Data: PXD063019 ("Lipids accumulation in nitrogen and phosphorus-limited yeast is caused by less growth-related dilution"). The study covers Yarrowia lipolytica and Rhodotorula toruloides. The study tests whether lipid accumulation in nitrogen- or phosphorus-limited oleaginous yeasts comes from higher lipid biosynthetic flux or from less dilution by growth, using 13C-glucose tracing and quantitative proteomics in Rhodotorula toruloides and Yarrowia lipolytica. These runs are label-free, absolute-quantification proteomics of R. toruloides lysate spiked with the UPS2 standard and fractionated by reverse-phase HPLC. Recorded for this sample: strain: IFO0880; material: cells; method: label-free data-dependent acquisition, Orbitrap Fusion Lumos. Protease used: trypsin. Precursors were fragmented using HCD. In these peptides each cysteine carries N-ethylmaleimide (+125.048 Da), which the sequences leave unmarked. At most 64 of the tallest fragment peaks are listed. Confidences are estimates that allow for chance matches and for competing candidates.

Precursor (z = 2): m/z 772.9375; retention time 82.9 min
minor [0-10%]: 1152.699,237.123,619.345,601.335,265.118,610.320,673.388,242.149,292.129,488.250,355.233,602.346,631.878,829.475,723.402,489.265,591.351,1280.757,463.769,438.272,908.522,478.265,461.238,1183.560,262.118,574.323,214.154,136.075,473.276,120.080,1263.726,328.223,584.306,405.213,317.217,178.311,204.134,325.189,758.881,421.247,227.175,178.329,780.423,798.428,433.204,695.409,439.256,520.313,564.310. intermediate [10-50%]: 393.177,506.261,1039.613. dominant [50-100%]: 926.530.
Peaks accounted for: 204.134 is y2 +GK, 317.217 is y3 +I, 489.265 is y5 +GD, 602.346 is y6 +I, 673.388 is y7 +A, 829.475 is y9 +GV, 926.530 is y10 +P, 463.769 is y10++, 1039.613 is y11 +L, 520.313 is y11++, 1152.699 is y12 +L, 1280.757 is y13 +Q, 265.118 is b2 +TY, 393.177 is b3 +Q, 506.261 is b4 +L, 619.345 is b5 +L, 908.522 is y10-H2O, 1263.726 is y13-NH3, 631.878 is y13-H2O++, 488.250 is b4-H2O, 601.335 is b5-H2O, 237.123 is a2, 478.265 is a4, 591.351 is a5, 214.154 is internal QL-CO, 227.175 is internal LL, 242.149 is internal QL, 292.129 is internal YQ, 325.189 is internal PGVA, 355.233 is internal QLL, 405.213 is internal YQL, 438.272 is internal PGVAI, 136.075 is immonium Y
Match: TYQLLPGVAIGDIGK 0.99
Formula: C71H117N17O21; Mass error: -0.4 ppm; Observed mass: 1543.860 Da; Order taken from the database: T1-Y2, G7-V8, G11-D12, G14-K15